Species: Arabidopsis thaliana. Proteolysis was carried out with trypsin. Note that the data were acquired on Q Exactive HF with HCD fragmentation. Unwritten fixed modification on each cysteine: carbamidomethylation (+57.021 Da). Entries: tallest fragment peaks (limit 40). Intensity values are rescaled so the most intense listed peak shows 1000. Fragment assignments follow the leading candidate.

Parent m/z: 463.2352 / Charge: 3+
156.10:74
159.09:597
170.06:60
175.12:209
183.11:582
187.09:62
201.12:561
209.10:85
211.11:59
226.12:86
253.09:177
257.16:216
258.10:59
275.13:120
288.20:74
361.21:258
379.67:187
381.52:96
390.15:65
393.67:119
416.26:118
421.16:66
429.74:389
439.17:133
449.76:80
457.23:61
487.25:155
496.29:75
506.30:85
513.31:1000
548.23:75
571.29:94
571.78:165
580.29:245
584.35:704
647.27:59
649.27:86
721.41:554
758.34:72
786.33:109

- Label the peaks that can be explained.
  175.12  y1
288.20  y2
416.26  y3
513.31  y4
257.16  y4++
584.35  y5
721.41  y6
361.21  y6++
429.74  y7++
487.25  y8++
580.29  y9++
496.29  y4-NH3
571.29  y9-H2O++
571.78  y9-NH3++
211.11  b2-H2O
649.27  b5-H2O
786.33  b6-H2O
393.67  b6-H2O++
201.12  a2
457.23  parent-H2O+++
209.10  int HA
226.12  int PQ
253.09  int DH
275.13  int HH
390.15  int DHH
439.17  int WDH
159.09  imm(W)

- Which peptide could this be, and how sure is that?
  EVWDHHAPQLR
Conf.: 99%
Runners-up: none found

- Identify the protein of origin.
  12S seed storage protein CRA1 (CRA1, P15455), residues 58 to 68 (shared; other genes: 6).

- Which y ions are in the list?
  y1, y2, y3, y4, y5, y6, y7, y8 and y9.

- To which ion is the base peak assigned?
  Ion: y4. m/z: 513.31. Corresponds to the last 4 residues (PQLR), charge 1+.